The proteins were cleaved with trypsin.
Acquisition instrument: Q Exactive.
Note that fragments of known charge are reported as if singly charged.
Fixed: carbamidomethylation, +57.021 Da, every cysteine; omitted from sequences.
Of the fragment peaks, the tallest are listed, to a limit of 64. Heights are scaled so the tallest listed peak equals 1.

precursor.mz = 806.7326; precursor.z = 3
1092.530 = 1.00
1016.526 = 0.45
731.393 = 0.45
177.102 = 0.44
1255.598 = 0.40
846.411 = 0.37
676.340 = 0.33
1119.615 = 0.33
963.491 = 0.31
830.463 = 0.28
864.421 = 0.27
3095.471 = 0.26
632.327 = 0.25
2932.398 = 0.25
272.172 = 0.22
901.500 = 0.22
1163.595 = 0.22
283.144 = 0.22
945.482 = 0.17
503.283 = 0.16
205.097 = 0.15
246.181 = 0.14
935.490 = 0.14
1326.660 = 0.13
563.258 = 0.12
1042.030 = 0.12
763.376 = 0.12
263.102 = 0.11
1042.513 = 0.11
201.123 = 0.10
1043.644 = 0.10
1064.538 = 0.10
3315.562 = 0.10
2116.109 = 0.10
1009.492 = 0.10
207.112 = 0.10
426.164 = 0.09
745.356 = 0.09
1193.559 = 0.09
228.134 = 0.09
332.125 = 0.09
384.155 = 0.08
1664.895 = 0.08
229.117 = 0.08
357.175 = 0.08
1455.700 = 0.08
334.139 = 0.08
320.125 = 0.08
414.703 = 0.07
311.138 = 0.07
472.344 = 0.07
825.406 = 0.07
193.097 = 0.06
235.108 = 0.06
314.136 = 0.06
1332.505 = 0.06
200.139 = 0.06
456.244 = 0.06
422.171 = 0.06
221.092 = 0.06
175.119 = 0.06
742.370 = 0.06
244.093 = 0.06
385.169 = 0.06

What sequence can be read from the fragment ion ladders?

Since the precursor at m/z 806.7326 has charge 3+, its neutral mass is 2417.176 Da.

y ladder, starting at 19.018 for water plus a proton, read from the C-terminus:
y? 503.283: +484.265 = a gap, left open
y? 632.327: +129.044 = E
y? 731.393: +99.066 = V
y? 830.463: +99.070 = V
y? 901.500: +71.037 = A
y? 1016.526: +115.026 = D
y? 1163.595: +147.069 = F
y? 1326.660: +163.065 = Y
y? 1455.700: +129.040 = E
From: last y ion; to: whole peptide (MH+); difference: 962.48 = a gap, left open

b series (read from the N-terminus; start 1.007, a proton):
b? 563.258: +562.251 = a gap, left open
b? 676.340: +113.082 = L/I
b? 763.376: +87.036 = S
b? 864.421: +101.045 = T
b? 963.491: +99.070 = V
b? 1092.530: +129.039 = E
b? 1255.598: +163.068 = Y

What the steps support is {562.251}LSTVEYFDAVVE{484.265}; they leave the rest open. L = Leu or Ile.

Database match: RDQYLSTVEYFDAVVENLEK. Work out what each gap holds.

- RDQY: calculated 562.250, observed 562.251
- NLEK: calculated 484.265, observed 484.265
Whole peptide: calculated 2417.175 Da, measured 2417.176.

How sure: almost certain
Labelled peaks:
200.14,internal NL-CO
201.12,internal LS
228.13,internal NL
229.12,internal VE
235.11,internal FD-CO
244.09,internal DQ
263.10,internal FD
283.14,internal YF-CO
311.14,internal YF
334.14,internal FDA
357.18,internal ENL
426.16,internal YFD
456.24,internal VENL
503.28,y4
563.26,b4
632.33,y5
676.34,b5
731.39,y6
763.38,b6
830.46,y7
846.41,b7-H2O
864.42,b7
901.50,y8
935.49,a8
945.48,b8-H2O
963.49,b8
1016.53,y9
1064.54,a9
1092.53,b9
1163.60,y10
1255.60,b10
1326.66,y11
1455.70,y12